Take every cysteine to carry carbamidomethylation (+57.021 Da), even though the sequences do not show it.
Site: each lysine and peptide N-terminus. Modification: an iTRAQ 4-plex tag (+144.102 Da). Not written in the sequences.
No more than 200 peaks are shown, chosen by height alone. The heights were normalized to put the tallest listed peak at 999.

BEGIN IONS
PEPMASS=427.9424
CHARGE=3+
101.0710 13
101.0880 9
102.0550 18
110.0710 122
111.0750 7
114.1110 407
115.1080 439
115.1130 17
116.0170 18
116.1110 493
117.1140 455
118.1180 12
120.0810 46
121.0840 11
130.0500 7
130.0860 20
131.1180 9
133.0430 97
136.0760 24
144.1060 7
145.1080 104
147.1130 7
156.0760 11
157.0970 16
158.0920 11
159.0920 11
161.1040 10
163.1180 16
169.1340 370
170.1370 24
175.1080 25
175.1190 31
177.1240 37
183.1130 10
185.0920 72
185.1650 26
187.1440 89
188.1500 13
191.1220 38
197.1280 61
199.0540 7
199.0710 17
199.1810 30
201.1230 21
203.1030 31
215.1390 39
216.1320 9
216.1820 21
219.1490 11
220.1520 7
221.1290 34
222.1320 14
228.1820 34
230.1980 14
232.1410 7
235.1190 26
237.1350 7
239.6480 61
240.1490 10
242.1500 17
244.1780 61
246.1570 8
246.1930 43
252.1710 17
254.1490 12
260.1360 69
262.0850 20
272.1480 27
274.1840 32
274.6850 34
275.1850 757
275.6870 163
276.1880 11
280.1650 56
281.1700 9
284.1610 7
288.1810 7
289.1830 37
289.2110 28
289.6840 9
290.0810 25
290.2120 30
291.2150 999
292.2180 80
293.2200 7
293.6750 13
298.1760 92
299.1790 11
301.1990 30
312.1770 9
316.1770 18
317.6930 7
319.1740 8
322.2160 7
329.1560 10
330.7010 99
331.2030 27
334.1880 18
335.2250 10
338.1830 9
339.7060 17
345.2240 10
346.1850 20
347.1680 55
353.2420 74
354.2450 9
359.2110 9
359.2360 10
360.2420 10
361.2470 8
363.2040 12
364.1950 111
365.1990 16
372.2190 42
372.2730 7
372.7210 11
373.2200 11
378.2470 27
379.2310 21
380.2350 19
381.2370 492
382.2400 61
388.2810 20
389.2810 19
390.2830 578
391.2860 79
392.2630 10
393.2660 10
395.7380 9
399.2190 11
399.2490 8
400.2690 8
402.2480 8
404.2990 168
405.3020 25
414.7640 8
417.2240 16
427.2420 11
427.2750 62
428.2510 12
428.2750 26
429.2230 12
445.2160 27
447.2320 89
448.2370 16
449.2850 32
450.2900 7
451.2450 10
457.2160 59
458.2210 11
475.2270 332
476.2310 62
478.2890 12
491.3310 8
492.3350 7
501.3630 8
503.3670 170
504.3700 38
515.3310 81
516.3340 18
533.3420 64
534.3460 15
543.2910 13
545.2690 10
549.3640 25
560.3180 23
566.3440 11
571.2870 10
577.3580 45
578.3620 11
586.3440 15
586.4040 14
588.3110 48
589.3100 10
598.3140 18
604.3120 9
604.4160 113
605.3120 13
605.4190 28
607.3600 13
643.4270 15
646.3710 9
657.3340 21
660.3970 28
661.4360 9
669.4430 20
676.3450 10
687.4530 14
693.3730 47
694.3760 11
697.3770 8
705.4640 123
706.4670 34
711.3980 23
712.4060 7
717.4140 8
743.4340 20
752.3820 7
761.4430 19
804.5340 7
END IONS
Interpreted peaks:
y1 291.2150
y2 390.2830
y3 503.3670
y4 604.4160
y5 705.4640
y6 804.5340
y7^3 301.1990
b1 244.1780
b2 381.2370
b2^2 191.1220
b3 478.2890
b3^2 239.6480
b4 577.3580
b4^2 289.1830
b5^2 339.7060
y2-H2O 372.2730
y4-H2O 586.4040
y5-H2O 687.4530
b5-H2O 660.3970
b5-H2O^2 330.7010
b6-H2O 761.4430
a1 216.1820
a4 549.3640
PV-CO internal 169.1340
TT-CO internal 175.1080
VT-H2O internal 183.1130
TT-H2O internal 185.0920
TL-CO internal 187.1440
PV internal 197.1280
VT internal 201.1230
TT internal 203.1030
TL internal 215.1390
HP internal 235.1190
PVT-H2O internal 280.1650
PVT internal 298.1760
HPV internal 334.1880
immonium H 110.0710
cleaved tag 145.1080
reporter ion 114.1110
reporter ion 115.1080
reporter ion 115.1130
reporter ion 116.1110
reporter ion 117.1140
immonium H iso1 111.0750
reporter ion iso1 118.1180
PV-CO internal iso1 170.1370
b3^2 iso1 240.1490
PVT-H2O internal iso1 281.1700
b4^2 iso1 289.6840
y1 iso1 292.2180
y1 iso2 293.2200
PVT internal iso1 299.1790
b5-H2O^2 iso1 331.2030
b2 iso1 382.2400
y2 iso1 391.2860
y3 iso1 504.3700
b4 iso1 578.3620
y4 iso1 605.4190
y5 iso1 706.4670
Ranked matches:
  VHPVTTLVK | 0.99
Modified residues: only the fixed ones | Calculated mass: 1280.8060 Da | Precursor error: -0.5 ppm | Backbone bonds with an ion: 8 of 8 | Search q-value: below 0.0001 | Taxon: Mus musculus | Precursor neutral mass: 1280.805 Da

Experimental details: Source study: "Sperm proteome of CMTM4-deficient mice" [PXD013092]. Sample origin: Mus musculus. Recorded for this sample: material: sperm; itraq mix: Cmtm4 knockout and wild type. Cleavage enzyme: trypsin. The mass spectrometer used for acquisition was Q Exactive.